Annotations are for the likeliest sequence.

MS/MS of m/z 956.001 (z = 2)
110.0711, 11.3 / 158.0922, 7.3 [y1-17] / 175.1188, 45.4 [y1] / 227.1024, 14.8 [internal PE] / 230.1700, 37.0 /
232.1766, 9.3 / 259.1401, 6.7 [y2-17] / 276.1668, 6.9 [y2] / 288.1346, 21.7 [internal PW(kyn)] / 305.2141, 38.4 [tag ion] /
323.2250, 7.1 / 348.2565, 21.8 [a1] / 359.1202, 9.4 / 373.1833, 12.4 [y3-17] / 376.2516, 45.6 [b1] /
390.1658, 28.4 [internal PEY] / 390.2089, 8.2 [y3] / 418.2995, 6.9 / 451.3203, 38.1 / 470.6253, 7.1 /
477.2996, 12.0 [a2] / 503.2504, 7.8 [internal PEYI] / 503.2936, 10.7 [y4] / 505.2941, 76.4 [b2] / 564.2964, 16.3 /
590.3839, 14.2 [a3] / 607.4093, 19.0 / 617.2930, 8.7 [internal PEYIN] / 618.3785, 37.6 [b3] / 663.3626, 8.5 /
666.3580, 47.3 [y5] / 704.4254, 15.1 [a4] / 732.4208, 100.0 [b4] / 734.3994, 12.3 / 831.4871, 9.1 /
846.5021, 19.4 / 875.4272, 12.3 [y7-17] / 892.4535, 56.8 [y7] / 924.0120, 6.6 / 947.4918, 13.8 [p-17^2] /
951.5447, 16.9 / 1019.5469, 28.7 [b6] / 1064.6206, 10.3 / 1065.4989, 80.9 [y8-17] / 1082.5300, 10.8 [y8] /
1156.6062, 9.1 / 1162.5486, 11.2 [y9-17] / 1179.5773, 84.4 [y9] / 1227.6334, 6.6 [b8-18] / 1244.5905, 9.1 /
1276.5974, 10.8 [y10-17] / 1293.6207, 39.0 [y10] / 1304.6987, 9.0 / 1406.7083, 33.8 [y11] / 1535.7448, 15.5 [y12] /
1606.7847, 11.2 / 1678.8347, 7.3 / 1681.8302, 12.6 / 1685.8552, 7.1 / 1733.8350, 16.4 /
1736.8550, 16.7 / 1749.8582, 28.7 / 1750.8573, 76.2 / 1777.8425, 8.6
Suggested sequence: (tmtpro)-AELNPW(kyn)PEYINTR, 90%
Modified residues: a TMTpro tag on the N-terminus and oxidation to kynurenine on W6
Monoisotopic mass: 1909.9859 Da
Matched intensity: 68%
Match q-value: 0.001
Residues the ladder does not order: P7-E8

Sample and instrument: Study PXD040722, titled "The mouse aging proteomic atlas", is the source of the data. The biological material was derived from Mus musculus. Experimental condition: strain: C57BL/6J; genotype: wild type; mixed in run: ages 6, 15, 24 and 30 months. Digested with trypsin. What were the spectra measured on? Orbitrap Fusion Lumos.